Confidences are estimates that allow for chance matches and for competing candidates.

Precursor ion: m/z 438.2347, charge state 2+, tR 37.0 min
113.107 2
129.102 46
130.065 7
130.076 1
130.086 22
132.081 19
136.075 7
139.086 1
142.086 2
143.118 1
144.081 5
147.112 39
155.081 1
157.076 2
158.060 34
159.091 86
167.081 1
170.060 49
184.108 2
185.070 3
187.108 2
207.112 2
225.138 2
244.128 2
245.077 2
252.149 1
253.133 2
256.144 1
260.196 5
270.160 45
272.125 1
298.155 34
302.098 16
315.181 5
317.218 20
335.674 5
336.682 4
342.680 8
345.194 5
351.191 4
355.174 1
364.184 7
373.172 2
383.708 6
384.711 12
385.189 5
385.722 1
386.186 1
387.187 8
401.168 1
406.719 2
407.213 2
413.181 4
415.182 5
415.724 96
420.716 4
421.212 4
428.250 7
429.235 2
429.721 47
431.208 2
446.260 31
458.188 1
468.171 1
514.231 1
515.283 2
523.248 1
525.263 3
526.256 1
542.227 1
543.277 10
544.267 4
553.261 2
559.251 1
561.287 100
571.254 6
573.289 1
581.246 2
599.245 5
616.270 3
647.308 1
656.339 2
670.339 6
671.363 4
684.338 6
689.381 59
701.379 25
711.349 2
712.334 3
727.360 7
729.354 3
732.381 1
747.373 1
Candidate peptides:
1. WKDEGIK 99%
Mods: none
Chemical formula: C40H62N10O12
Error: -0.0 ppm
Intensity explained: 56%
Cleavages seen: 6 of 6
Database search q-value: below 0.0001
Species: [Clostridium] asparagiforme
Observed mass: 874.455 Da
Marked peaks: y1-H2O 129.10, y1-NH3 130.09, y1 147.11, imm. W 159.09, internal KD 244.13, internal DE 245.08, y2 260.20, b2-NH3 298.16, internal DEG 302.10, b2 315.18, y3 317.22, y6-NH3^2 336.68, y6^2 345.19, internal KDE 373.17, b3-NH3 413.18, internal DEGI 415.18, y4-H2O 428.25, precursor-NH3^2 429.72, y4 446.26, b4-NH3 542.23, y5-H2O 543.28, b4 559.25, y5 561.29, b5-NH3 599.25, b5 616.27, y6 689.38, b6-H2O 711.35, b6-NH3 712.33, b6 729.35

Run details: Proteolytic enzyme: trypsin. Analysis was carried out on Orbitrap Fusion.